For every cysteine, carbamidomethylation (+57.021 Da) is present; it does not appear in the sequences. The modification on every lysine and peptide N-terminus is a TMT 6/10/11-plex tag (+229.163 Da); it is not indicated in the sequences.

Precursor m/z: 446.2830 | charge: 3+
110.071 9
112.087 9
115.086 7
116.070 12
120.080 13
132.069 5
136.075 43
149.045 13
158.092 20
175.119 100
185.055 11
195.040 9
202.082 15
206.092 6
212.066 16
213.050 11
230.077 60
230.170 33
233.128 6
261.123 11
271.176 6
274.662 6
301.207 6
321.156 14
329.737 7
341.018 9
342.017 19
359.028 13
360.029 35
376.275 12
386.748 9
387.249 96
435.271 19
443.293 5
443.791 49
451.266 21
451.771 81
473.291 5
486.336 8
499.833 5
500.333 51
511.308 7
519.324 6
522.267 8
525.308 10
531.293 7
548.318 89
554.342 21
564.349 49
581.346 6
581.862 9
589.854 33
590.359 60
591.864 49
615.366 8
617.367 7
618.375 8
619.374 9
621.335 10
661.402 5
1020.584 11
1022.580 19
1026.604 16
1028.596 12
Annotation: 112.087 (immonium R-NH3), 136.075 (immonium Y), 158.092 (y1-NH3), 175.119 (y1), 230.170 (tag ion), 301.207 (b1), 321.156 (y2-NH3), 329.737 (b2++), 387.249 (b3++), 443.791 (b4++), 451.266 (y3), 500.333 (b5++), 564.349 (y4), 581.862 (b6++)
Peptide call: AKDILYR (prob. 75%); alternatively AKDLLYR (prob. 25%)
The sequence fits with Ile and with Leu.

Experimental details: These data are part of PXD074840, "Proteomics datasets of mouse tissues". Sampled organism(s): Mus musculus. Tissue lysis in RIPA, acetone precipitation, trypsin digestion, TMT11plex labelling, ZIC-HILIC glycopeptide enrichment; Vanquish Neo nanoLC, Orbitrap Exploris 240, DDA stepped HCD. Conditions of this sample: strain: C57BL/6N; sex: male and female mixed in TMT set. Digestion was done with trypsin. Fragmentation by HCD; spectra measured on Orbitrap Exploris 240.